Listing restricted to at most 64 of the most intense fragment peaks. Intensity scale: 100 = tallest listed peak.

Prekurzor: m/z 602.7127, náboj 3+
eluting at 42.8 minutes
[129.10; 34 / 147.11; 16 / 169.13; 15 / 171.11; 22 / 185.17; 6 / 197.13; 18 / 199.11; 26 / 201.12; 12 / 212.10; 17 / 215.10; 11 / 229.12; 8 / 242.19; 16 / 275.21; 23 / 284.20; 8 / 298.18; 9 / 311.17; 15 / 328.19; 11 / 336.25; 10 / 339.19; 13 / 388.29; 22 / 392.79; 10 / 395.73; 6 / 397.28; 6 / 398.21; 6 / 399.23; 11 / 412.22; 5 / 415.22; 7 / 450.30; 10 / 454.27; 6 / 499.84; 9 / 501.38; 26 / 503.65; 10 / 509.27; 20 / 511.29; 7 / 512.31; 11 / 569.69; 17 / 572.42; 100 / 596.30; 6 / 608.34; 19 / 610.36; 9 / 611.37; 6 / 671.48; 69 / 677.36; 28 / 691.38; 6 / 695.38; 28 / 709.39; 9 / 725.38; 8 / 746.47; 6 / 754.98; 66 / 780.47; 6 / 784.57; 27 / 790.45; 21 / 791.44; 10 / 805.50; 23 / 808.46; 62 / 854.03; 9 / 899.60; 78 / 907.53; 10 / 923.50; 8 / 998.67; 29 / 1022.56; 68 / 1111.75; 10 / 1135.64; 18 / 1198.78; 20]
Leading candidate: VPTPNVSLVDLVAILKK
Probability correct: 0.99
Close rivals: none in contention
Molecular formula: C84H148N20O23; Share of listed intensity explained: 93%; Bond coverage: 15 of 16; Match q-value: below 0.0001; Protein: Glyceraldehyde-3-phosphate dehydrogenase (DEACI_2591, A0A8S0X5T8); Residues: 235-251
Assigned peaks: 147.11 -> y1 | 275.21 -> y2 | 388.29 -> y3 | 501.38 -> y4 | 572.42 -> y5 | 671.48 -> y6 | 336.25 -> y6(2+) | 784.57 -> y7 | 392.79 -> y7(2+) | 899.60 -> y8 | 450.30 -> y8(2+) | 998.67 -> y9 | 499.84 -> y9(2+) | 1111.75 -> y10 | 1198.78 -> y11 | 754.98 -> y14(2+) | 503.65 -> y14(3+) | 805.50 -> y15(2+) | 854.03 -> y16(2+) | 569.69 -> y16(3+) | 197.13 -> b2 | 298.18 -> b3 | 509.27 -> b5 | 608.34 -> b6 | 695.38 -> b7 | 808.46 -> b8 | 907.53 -> b9 | 1022.56 -> b10 | 1135.64 -> b11 | 129.10 -> y1-18 | 746.47 -> y14-17(2+) | 677.36 -> b7-18 | 790.45 -> b8-18 | 169.13 -> a2 | 780.47 -> a8 | 171.11 -> int(VA) | 199.11 -> int(PT) | 201.12 -> int(SL) | 212.10 -> int(PN) | 215.10 -> int(VD) | 229.12 -> int(DL) | 242.19 -> int(LK) | 284.20 -> int(LVA) | 311.17 -> int(PNV) | 328.19 -> int(LVD) | 397.28 -> int(LVAI) | 398.21 -> int(PNVS) | 399.23 -> int(DLVA) | 412.22 -> int(TPNV) | 415.22 -> int(SLVD) | 511.29 -> int(PNVSL) | 596.30 -> int(PTPNVS) | 610.36 -> int(PNVSLV)

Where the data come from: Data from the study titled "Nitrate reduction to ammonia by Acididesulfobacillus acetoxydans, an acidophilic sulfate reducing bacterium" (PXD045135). The origin of the sample is Acididesulfobacillus acetoxydans. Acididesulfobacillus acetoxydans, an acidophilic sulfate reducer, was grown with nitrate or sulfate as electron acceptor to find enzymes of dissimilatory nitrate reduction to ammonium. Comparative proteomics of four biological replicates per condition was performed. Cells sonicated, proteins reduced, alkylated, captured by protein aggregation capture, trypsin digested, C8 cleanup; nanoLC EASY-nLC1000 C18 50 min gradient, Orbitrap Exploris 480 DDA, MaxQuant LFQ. The sample: strain: DSM 29876; material: cells; medium: anoxic basal medium with glycerol and yeast extract; time: mid-exponential phase; treatment: nitrate as electron acceptor (20 mM nitrate). Proteolysis was carried out with trypsin. Measured on Orbitrap Exploris 480 (HCD).